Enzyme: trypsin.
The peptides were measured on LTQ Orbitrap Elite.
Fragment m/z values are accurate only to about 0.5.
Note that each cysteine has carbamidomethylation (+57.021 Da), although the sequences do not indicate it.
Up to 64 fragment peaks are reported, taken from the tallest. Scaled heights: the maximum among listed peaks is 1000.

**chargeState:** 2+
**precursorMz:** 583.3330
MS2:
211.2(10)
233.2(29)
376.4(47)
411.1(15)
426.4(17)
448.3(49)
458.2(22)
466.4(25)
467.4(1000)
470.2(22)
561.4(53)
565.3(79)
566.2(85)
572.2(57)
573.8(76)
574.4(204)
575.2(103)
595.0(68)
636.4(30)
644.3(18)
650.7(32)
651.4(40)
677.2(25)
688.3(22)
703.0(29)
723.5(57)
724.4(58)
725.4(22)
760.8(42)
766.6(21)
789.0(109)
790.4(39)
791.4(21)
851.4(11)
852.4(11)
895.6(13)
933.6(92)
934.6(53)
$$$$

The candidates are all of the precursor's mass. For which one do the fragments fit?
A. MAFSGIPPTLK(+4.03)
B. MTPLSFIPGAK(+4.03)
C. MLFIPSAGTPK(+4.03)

B, i.e. MTPLSFIPGAK(+4.03). The b and y ions that match come to 0 for A, 8 for B and 1 for C.

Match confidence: firm
Peaks accounted for:
* 233.2 = b2
* 376.4 = y4
* 467.4 = y9 2+
* 574.4 = precursor-H2O 2+
* 636.4 = y6
* 677.2 = b6
* 723.5 = y7
* 790.4 = b7
* 791.4 = b7 13C
* 933.6 = y9
* 934.6 = y9 13C